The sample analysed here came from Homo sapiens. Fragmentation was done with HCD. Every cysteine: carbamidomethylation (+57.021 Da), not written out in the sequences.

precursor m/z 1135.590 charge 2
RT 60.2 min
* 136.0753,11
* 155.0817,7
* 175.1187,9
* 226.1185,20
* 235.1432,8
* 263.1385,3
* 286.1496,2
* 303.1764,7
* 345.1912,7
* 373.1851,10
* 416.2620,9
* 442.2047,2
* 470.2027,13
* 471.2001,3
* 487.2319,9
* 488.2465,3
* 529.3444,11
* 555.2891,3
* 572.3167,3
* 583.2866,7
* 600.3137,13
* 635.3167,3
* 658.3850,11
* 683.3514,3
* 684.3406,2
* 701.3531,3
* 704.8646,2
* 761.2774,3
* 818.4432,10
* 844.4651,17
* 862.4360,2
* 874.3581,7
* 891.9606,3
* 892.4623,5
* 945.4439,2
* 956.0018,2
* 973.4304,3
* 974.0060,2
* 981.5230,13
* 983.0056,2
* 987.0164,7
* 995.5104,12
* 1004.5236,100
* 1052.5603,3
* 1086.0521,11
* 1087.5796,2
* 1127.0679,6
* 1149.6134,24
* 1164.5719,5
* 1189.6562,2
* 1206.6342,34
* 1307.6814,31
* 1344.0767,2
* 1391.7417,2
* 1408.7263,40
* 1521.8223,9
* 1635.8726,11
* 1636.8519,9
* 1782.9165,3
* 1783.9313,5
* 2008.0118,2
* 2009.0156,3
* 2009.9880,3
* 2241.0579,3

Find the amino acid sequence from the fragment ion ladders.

Converting the precursor at m/z 1135.590 (2+) to neutral mass gives 2269.165 Da.

y ladder from the C-terminus, baseline water + proton = 19.018:
y1 175.1187: +156.1009 = R
y2 303.1764: +128.0577 = Q
y3 416.2620: +113.0856 = L/I
y4 529.3444: +113.0824 = L/I
y5 658.3850: +129.0406 = E
y6 844.4651: +186.0801 = W
y7 981.5230: +137.0579 = H
y8 1052.5603: +71.0373 = A
y9 1149.6134: +97.0531 = P
y10 1206.6342: +57.0208 = G
y11 1307.6814: +101.0472 = T
y12 1408.7263: +101.0449 = T
y13 1521.8223: +113.0960 = L/I
y14 1635.8726: +114.0503 = N
From the final y ion to the full peptide (MH+): 634.30 = a gap, not read here

The b series goes from the N-terminus, and its starting value is a proton (1.007):
b2 263.1385: +262.1312 = a gap that may be V + Y (this step gives no order)
b? 488.2465: +225.1080 = a gap that may be P + Q (this step gives no order)
b? 635.3167: +147.0702 = F
b? 862.4360: +227.1193 = a gap that may be A + R, or L/I + N, or Q + V (this step gives no order)

Partial sequence: (262.1312 Da)(225.1080 Da)FNLTTGPAHWELLQR. I and L are not distinguished.

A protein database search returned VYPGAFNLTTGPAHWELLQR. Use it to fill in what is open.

The gap of 262.1312 is VY, calculated 262.132.
The gap of 225.1080 is PGA, calculated 225.111.
Peptide mass: 2269.164 Da (calculated).

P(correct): 99%
Fragment assignments: 136.0753 (immonium Y), 155.0817 (int PG), 175.1187 (y1+), 226.1185 (int PGA), 235.1432 (a2+), 263.1385 (b2+), 286.1496 (y2-NH3+), 303.1764 (y2+), 373.1851 (int PGAF), 416.2620 (y3+), 487.2319 (int PGAFN), 488.2465 (b5+), 529.3444 (y4+), 600.3137 (int PGAFNL), 635.3167 (b6+), 658.3850 (y5+), 704.8646 (y12++), 844.4651 (y6+), 862.4360 (b8+), 891.9606 (y15++), 892.4623 (y15++ 13C), 956.0018 (y17++), 981.5230 (y7+), 995.5104 (y18-H2O++), 1004.5236 (y18++), 1052.5603 (y8+), 1086.0521 (y19++), 1127.0679 (p-NH3++), 1149.6134 (y9+), 1206.6342 (y10+), 1307.6814 (y11+), 1408.7263 (y12+), 1521.8223 (y13+), 1635.8726 (y14+), 1782.9165 (y15+), 1783.9313 (y15+ 13C), 2008.0118 (y18+), 2009.0156 (y18+ 13C)